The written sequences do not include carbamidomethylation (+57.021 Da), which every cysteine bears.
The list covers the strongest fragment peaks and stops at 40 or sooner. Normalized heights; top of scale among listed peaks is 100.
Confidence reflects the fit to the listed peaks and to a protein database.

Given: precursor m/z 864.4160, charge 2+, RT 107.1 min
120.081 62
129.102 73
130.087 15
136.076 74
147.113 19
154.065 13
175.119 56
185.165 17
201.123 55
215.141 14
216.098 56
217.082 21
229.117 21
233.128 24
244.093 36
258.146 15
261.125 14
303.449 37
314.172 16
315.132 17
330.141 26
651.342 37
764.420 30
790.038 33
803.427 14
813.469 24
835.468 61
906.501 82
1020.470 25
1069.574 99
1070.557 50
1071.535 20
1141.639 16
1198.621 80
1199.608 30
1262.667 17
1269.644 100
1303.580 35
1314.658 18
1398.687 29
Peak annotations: imm. Y (136.076), y1 (175.119), b2 (216.098), int(NE) (244.093), int(EAL) (314.172), int(NEA) (315.132), b3 (330.141), y5 (651.342), y6 (764.420), y7 (835.468), y8 (906.501), y9 (1069.574), y10 (1198.621), y11 (1269.644), y12 (1398.687)
Matches: {"TNNEAEYAALYEALR": "near certain"}
Formula: C75H114N20O27
Share of listed intensity explained: 54%
Backbone bonds with an ion: 10 of 14
Source protein: RNase H type-1 domain-containing protein (BATR1942_08835, A0ABM5LY99)
Location: 117-131

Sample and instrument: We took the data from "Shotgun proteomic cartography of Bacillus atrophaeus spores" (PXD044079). The biological source of the sample is Bacillus atrophaeus ATCC 9372. Experimental condition: strain: ATCC 9372; material: spores; extract: SDS-PAGE single band, trypsin digest. Peptides were produced with trypsin as the protease. Measurements were performed with Q Exactive HF as the instrument.